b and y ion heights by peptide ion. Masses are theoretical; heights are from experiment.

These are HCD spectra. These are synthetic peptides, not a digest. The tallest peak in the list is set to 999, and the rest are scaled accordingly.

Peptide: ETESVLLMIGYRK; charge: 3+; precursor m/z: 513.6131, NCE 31
MZ 147.113 | I 100 | label y(1)
MZ 231.098 | I 120 | label b(2)
MZ 262.153 | I 40 | label y(4)^2
MZ 303.214 | I 30 | label y(2)
MZ 318.695 | I 120 | label y(5)^2
MZ 384.215 | I 310 | label y(6)^2
MZ 440.757 | I 470 | label y(7)^2
MZ 466.277 | I 90 | label y(3)
MZ 497.299 | I 899 | label y(8)^2
MZ 523.299 | I 999 | label y(4)
MZ 546.834 | I 330 | label y(9)^2
MZ 590.350 | I 769 | label y(10)^2
MZ 636.383 | I 819 | label y(5)
MZ 654.871 | I 330 | label y(11)^2
MZ 659.325 | I 30 | label b(6)
MZ 705.395 | I 70 | label y(12)^2
MZ 767.423 | I 969 | label y(6)
MZ 880.507 | I 480 | label y(7)
MZ 993.591 | I 210 | label y(8)
MZ 1179.692 | I 20 | label y(10)

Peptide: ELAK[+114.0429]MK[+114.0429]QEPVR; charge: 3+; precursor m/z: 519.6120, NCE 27
MZ 175.119 | I 190 | label y(1)
MZ 186.124 | I 100 | label y(3)^2
MZ 243.134 | I 140 | label b(2)
MZ 371.240 | I 789 | label y(3)
MZ 435.743 | I 340 | label y(6)^2
MZ 500.283 | I 569 | label y(4)
MZ 501.263 | I 549 | label y(7)^2
MZ 622.332 | I 480 | label y(8)^2
MZ 628.341 | I 869 | label y(5)
MZ 657.851 | I 999 | label y(9)^2
MZ 687.349 | I 150 | label b(5)
MZ 714.393 | I 70 | label y(10)^2
MZ 870.479 | I 130 | label y(6)
MZ 1001.520 | I 160 | label y(7)

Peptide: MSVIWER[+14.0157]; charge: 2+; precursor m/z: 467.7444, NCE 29
MZ 189.135 | I 350 | label y(1)
MZ 219.080 | I 140 | label b(2)
MZ 318.148 | I 90 | label b(3)
MZ 504.257 | I 779 | label y(3)
MZ 617.341 | I 999 | label y(4)
MZ 716.409 | I 529 | label y(5)
MZ 803.441 | I 829 | label y(6)

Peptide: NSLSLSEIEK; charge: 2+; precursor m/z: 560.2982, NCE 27
MZ 147.113 | I 120 | label y(1)
MZ 202.082 | I 260 | label b(2)
MZ 276.155 | I 50 | label y(2)
MZ 315.166 | I 170 | label b(3)
MZ 389.239 | I 50 | label y(3)
MZ 402.198 | I 50 | label b(4)
MZ 459.761 | I 80 | label y(8)^2
MZ 503.277 | I 10 | label y(9)^2
MZ 518.282 | I 60 | label y(4)
MZ 605.314 | I 300 | label y(5)
MZ 718.398 | I 330 | label y(6)
MZ 805.430 | I 999 | label y(7)
MZ 918.514 | I 679 | label y(8)
MZ 1005.546 | I 40 | label y(9)

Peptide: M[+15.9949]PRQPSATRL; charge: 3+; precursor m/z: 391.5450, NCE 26
MZ 195.129 | I 10 | label y(3)^2
MZ 230.648 | I 10 | label y(4)^2
MZ 265.131 | I 190 | label b(4)^2
MZ 288.203 | I 30 | label y(2)
MZ 313.658 | I 20 | label b(5)^2
MZ 322.690 | I 380 | label y(6)^2
MZ 357.174 | I 60 | label b(6)^2
MZ 389.251 | I 320 | label y(3)
MZ 401.197 | I 80 | label b(3)
MZ 460.288 | I 829 | label y(4)
MZ 464.770 | I 110 | label y(8)^2
MZ 513.296 | I 999 | label y(9)^2
MZ 529.255 | I 500 | label b(4)
MZ 547.320 | I 569 | label y(5)
MZ 644.373 | I 330 | label y(6)
MZ 772.431 | I 20 | label y(7)

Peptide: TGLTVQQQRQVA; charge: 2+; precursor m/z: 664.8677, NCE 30
MZ 159.076 | I 120 | label b(2)
MZ 272.160 | I 410 | label b(3)
MZ 317.182 | I 100 | label y(3)
MZ 373.208 | I 350 | label b(4)
MZ 472.277 | I 120 | label b(5)
MZ 473.283 | I 230 | label y(4)
MZ 506.780 | I 140 | label b(9)^2
MZ 570.810 | I 330 | label b(10)^2
MZ 601.342 | I 320 | label y(5)
MZ 729.400 | I 579 | label y(6)
MZ 857.459 | I 999 | label y(7)
MZ 956.527 | I 539 | label y(8)
MZ 1012.553 | I 180 | label b(9)
MZ 1057.575 | I 529 | label y(9)

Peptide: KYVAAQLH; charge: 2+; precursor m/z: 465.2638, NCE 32
MZ 156.077 | I 999 | label y(1)
MZ 269.161 | I 350 | label y(2)
MZ 292.166 | I 80 | label b(2)
MZ 391.234 | I 50 | label b(3)
MZ 397.219 | I 70 | label y(3)
MZ 462.271 | I 40 | label b(4)
MZ 468.257 | I 160 | label y(4)
MZ 539.294 | I 330 | label y(5)
MZ 638.362 | I 370 | label y(6)
MZ 661.367 | I 60 | label b(6)
MZ 774.451 | I 50 | label b(7)
MZ 801.425 | I 270 | label y(7)

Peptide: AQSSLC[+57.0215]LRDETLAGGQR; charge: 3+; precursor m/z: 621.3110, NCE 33
MZ 175.119 | I 30 | label y(1)
MZ 200.103 | I 210 | label b(2)
MZ 287.135 | I 30 | label b(3)
MZ 417.220 | I 80 | label y(4)
MZ 488.258 | I 100 | label y(5)
MZ 551.784 | I 30 | label y(10)^2
MZ 601.342 | I 30 | label y(6)
MZ 608.326 | I 40 | label y(11)^2
MZ 688.341 | I 110 | label y(12)^2
MZ 702.389 | I 30 | label y(7)
MZ 744.883 | I 90 | label y(13)^2
MZ 788.399 | I 200 | label y(14)^2
MZ 831.432 | I 20 | label y(8)
MZ 831.915 | I 999 | label y(15)^2
MZ 946.459 | I 10 | label y(9)

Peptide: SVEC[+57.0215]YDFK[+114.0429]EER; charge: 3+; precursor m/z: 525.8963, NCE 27
MZ 175.119 | I 230 | label y(1)
MZ 187.108 | I 869 | label b(2)
MZ 304.162 | I 370 | label y(2)
MZ 316.150 | I 70 | label b(3)
MZ 338.175 | I 130 | label y(4)^2
MZ 411.709 | I 360 | label y(5)^2
MZ 433.204 | I 809 | label y(3)
MZ 469.222 | I 140 | label y(6)^2
MZ 476.181 | I 40 | label b(4)
MZ 550.754 | I 340 | label y(7)^2
MZ 630.769 | I 659 | label y(8)^2
MZ 639.244 | I 40 | label b(5)
MZ 675.342 | I 639 | label y(4)
MZ 695.291 | I 999 | label y(9)^2
MZ 744.825 | I 80 | label y(10)^2
MZ 754.271 | I 50 | label b(6)
MZ 822.410 | I 480 | label y(5)
MZ 937.437 | I 609 | label y(6)
MZ 1100.501 | I 629 | label y(7)
MZ 1260.531 | I 20 | label y(8)

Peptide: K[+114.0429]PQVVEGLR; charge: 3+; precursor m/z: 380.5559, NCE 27
MZ 175.119 | I 160 | label y(1)
MZ 287.171 | I 30 | label y(5)^2
MZ 288.203 | I 30 | label y(2)
MZ 340.198 | I 230 | label b(2)
MZ 345.224 | I 390 | label y(3)
MZ 449.261 | I 40 | label y(8)^2
MZ 468.257 | I 410 | label b(3)
MZ 474.267 | I 999 | label y(4)
MZ 567.325 | I 709 | label b(4)
MZ 573.336 | I 370 | label y(5)
MZ 666.393 | I 60 | label b(5)
MZ 672.404 | I 90 | label y(6)
MZ 800.462 | I 40 | label y(7)
MZ 897.515 | I 20 | label y(8)